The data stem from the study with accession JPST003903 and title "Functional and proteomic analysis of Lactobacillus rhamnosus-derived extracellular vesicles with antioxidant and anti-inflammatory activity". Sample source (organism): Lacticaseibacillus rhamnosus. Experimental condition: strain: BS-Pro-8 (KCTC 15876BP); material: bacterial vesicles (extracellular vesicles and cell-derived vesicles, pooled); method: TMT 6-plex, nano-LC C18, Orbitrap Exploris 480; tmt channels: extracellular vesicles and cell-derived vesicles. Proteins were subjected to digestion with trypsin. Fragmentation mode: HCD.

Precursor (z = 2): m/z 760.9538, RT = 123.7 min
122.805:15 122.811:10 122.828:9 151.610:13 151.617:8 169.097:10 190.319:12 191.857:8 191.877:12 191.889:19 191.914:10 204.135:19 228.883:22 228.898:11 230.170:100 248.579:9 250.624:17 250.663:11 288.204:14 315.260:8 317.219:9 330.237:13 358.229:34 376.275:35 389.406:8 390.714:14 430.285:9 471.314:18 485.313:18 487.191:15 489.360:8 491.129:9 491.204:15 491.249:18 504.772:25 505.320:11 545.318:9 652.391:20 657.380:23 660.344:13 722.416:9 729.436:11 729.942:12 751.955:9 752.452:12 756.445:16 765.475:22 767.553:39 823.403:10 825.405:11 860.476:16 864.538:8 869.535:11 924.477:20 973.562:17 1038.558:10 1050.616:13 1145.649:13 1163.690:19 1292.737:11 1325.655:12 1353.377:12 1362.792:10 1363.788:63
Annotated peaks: 376.275 is y1 | 505.320 is y2 | 652.391 is y3 | 765.475 is y4 | 864.538 is y5 | 1050.616 is y7 | 1163.690 is y8 | 358.229 is b1 | 471.314 is b2 | 657.380 is b4 | 756.445 is b5 | 869.535 is b6 | 1145.649 is b8 | 330.237 is a1 | 751.955 is precursor-H2O^2 | 752.452 is precursor-NH3^2 | 230.170 is tag ion
Rank 1: [TMT6plex]-QLGEVLFEK[TMT6plex] (prob. 90%)
PTMs: a TMT 6/10/11-plex tag on the N-terminus and a TMT 6/10/11-plex tag on K9
Mass error: -5.6 ppm
Share of listed intensity explained: 36%
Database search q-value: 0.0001
From protein: DNA polymerase I (polA, A0AAC9Q253)
Location: 539-547
Measured neutral mass: 1519.893 Da